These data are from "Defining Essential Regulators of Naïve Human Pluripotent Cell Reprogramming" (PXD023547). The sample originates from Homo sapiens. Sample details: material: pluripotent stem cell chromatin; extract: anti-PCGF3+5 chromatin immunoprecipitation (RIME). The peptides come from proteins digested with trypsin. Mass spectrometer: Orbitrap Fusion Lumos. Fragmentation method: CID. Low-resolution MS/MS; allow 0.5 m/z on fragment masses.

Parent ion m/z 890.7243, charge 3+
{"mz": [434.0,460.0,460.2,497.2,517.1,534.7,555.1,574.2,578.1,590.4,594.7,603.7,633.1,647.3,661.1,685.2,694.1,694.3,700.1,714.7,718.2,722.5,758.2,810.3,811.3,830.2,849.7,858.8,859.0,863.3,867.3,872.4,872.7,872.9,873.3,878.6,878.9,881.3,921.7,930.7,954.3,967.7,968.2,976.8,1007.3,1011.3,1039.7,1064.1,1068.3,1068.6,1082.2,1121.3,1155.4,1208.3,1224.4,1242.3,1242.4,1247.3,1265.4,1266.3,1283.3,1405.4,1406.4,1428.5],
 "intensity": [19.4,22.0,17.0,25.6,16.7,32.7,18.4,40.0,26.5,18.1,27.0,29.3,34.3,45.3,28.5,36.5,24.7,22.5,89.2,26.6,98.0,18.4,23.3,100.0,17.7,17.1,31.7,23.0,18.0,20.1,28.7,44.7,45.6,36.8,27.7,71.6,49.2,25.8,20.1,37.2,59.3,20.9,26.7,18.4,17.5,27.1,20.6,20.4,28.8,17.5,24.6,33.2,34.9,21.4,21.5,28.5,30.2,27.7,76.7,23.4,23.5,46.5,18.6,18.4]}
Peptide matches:
1) [+304.2071]-GGGGGGYGSGGSSYGSGGGS[-18.0106]YGSGGGGGGGR | 40%
2) [+304.2071]-GGGGGGYGSGGSSYGS[-18.0106]GGGSYGSGGGGGGGR | 25%
3) [+304.2071]-GGGGGGYGSGGSS[-18.0106]YGSGGGSYGSGGGGGGGR | 15%
4) something unlisted | 20%
Measured neutral mass: 2669.151 Da
Fragment ions, assuming the first:
y6 460.0
y7 517.1
y8 574.2
y17 2+ 633.1
b6 647.3
y9 661.1
y18 2+ 714.7
y10 718.2
y19 2+ 758.2
b7 810.3
b7 isotope 811.3
y21 2+ 830.2
y22 2+ 858.8
b8 867.3
y11 881.3
y24-H2O 2+ 921.7
y24 2+ 930.7
b9 954.3
b21 2+ 976.8
y13 1007.3
b10 1011.3
b11 or b24-H2O 2+ 1068.3
y15 1121.3
b12 1155.4
y16 1208.3
b13-H2O 1224.4
b13 1242.4
y17 1265.4
y17 isotope 1266.3
b14 1405.4
b14 isotope 1406.4
y18 1428.5